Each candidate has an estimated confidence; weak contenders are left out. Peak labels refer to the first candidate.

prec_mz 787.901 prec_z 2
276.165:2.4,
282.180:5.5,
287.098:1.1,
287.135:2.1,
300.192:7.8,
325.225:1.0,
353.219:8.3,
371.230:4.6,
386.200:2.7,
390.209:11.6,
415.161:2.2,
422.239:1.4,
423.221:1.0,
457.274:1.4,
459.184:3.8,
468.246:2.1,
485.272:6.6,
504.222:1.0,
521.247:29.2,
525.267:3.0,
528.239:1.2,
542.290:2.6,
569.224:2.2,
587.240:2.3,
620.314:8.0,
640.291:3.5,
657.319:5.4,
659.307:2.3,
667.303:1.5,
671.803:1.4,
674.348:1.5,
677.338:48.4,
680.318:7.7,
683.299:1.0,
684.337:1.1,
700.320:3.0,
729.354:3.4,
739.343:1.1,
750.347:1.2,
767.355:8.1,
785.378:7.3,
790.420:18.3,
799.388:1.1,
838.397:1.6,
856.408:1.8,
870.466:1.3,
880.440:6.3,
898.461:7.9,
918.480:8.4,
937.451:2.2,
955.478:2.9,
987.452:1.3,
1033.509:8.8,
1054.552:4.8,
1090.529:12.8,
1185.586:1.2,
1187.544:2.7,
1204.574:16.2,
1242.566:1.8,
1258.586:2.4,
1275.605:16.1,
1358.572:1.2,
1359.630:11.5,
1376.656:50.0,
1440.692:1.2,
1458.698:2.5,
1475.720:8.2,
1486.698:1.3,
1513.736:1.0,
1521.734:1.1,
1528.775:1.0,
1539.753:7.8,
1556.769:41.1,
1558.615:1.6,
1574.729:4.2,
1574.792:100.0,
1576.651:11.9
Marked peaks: y2 = 276.17 | y3 = 390.21 | y4 = 521.25 | y5 = 620.31 | y6 = 677.34 | y7 = 790.42 | y8 = 918.48 | y9 = 1033.51 | y10 = 1090.53 | y11 = 1204.57 | y12 = 1275.61 | y13 = 1376.66 | y14 = 1475.72 | b3 = 300.19 | b4 = 371.23 | b5 = 485.27 | b6 = 542.29 | b7 = 657.32 | b8 = 785.38 | b9 = 898.46 | b10 = 955.48 | b11 = 1054.55 | b12 = 1185.59 | y4-NH3 = 504.22 | y11-NH3 = 1187.54 | y12-NH3 = 1258.59 | y13-NH3 = 1359.63 | y13-NH3++ = 680.32 | y14-NH3 = 1458.70 | y14-H2O++ = 729.35 | b3-H2O = 282.18 | b4-H2O = 353.22 | b5-NH3 = 468.25 | b6-NH3 = 525.27 | b7-NH3 = 640.29 | b9-H2O = 880.44 | a5 = 457.27 | a9 = 870.47 | prec = 1574.79 | internal NGD = 287.10 | internal TAN = 287.14 | internal VTAN = 386.20
Best candidate: VVTANGDQLGVMNTR
Match probability: 99%
Modifications: none; Chemical formula: C64H111N21O23S; Matched intensity: 79%; Backbone bonds with an ion: 13 of 14; Observed mass: 1573.787 Da; Stretches of unproven order: T14-R15

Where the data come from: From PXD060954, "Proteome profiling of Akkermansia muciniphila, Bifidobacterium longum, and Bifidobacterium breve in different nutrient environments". The sample analysed here came from Akkermansia muciniphila ATCC BAA-835. Recorded for this sample: strain: ATCC BAA-835; treatment: monoculture; medium: BHI base medium; material: cell pellet; time: 24 h. Protease: trypsin. The mass spectrometer used for acquisition was timsTOF Pro.